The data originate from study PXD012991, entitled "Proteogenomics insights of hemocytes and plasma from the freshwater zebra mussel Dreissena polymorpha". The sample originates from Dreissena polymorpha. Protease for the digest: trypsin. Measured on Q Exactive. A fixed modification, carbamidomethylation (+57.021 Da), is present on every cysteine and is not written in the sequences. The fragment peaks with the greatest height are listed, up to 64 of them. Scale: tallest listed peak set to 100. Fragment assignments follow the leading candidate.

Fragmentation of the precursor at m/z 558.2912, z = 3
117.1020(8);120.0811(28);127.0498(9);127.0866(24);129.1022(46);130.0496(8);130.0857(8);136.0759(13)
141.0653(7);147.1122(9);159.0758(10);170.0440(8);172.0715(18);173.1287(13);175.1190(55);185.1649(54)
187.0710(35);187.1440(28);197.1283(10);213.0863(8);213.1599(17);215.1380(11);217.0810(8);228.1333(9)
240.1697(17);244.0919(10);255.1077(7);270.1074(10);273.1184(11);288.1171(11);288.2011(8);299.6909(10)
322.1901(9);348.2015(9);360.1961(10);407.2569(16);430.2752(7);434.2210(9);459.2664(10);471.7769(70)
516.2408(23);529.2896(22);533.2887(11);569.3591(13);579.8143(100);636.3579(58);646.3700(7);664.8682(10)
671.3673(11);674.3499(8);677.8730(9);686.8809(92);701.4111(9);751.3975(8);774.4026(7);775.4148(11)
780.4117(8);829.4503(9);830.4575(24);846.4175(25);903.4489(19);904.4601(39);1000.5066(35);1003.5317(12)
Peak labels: y1 = 175.1190; y7(2+) = 407.2569; y8(2+) = 471.7769; y9(2+) = 529.2896; y10(2+) = 579.8143; y11(2+) = 636.3579; y12(2+) = 686.8809; y13(2+) = 751.3975; b3 = 172.0715; y12-18(2+) = 677.8730; internal GGE = 244.0919; internal GET-18 = 270.1074; internal GET = 288.1171
Match: GGGETLTDEQVAALRR - 0.99
PTMs: none
Elemental formula: C68H117N23O26
Monoisotopic mass: 1671.8540 Da
Bonds covered: 8 of 15
Source protein: MICOS complex subunit MIC19 (DPMN_005345, A0A9D4MQ29)
Position in protein: 45-60
Species: Dreissena polymorpha
Neutral mass: 1671.852 Da
Residues the ladder does not order: Q10-R15